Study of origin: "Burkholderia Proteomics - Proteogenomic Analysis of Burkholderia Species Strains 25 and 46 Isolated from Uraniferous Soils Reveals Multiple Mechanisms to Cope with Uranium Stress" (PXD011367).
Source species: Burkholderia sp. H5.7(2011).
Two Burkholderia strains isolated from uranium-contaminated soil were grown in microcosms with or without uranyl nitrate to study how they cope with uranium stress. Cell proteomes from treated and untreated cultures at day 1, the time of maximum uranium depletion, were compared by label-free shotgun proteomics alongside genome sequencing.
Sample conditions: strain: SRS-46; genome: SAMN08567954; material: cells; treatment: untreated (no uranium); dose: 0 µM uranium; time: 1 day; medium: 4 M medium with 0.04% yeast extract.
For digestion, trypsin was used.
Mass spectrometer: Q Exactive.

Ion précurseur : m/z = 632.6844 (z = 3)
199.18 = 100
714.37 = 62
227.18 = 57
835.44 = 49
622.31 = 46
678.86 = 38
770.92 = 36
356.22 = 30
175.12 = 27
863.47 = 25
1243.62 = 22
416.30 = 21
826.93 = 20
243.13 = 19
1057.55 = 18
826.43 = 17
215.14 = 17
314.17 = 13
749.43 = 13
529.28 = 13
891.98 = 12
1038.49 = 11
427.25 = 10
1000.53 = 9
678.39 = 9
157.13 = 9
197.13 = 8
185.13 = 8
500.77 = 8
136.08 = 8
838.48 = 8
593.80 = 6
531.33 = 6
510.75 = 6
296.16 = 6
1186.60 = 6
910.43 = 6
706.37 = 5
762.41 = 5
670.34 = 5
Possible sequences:
1. LLEIALGEGHNAFDLKR - 0.99
Molecular formula: C85H138N24O25 | Monoisotopic mass: 1895.0265 Da | Precursor error: +2.6 ppm | Share of listed intensity explained: 93% | Backbone bonds with an ion: 15 of 16 | Protein match: Bifunctional purine biosynthesis protein PurH (purH, A0AB74DC26) | Location: 357-373 | Observed mass: 1895.031 Da | Order taken from the database: L15-K16
Fragment annotation:
199.18 = 100 a2
714.37 = 62 y13^2
227.18 = 57 b2
835.44 = 49 y15^2
622.31 = 46 y11^2
678.86 = 38 y12^2
770.92 = 36 y14^2
356.22 = 30 b3
175.12 = 27 y1
863.47 = 25 y7
1243.62 = 22 y11
416.30 = 21 y3
826.93 = 20 y15-NH3^2
243.13 = 19 internal-LE
1057.55 = 18 y9
826.43 = 17 y15-H2O^2
215.14 = 17 internal-LE-CO
314.17 = 13 internal-EIA
749.43 = 13 y6
529.28 = 13 y9^2
891.98 = 12 y16^2
1038.49 = 11 unknown
427.25 = 10 internal-LEIA
1000.53 = 9 y8
678.39 = 9 y5
157.13 = 9 internal-IA-CO
197.13 = 8 unknown
185.13 = 8 internal-IA
500.77 = 8 y8^2
136.08 = 8 unknown
838.48 = 8 unknown
593.80 = 6 y10^2
531.33 = 6 y4
510.75 = 6 unknown
296.16 = 6 internal-EIA-H2O
1186.60 = 6 y10
910.43 = 6 unknown
706.37 = 5 unknown
762.41 = 5 y14-NH3^2
670.34 = 5 y12-NH3^2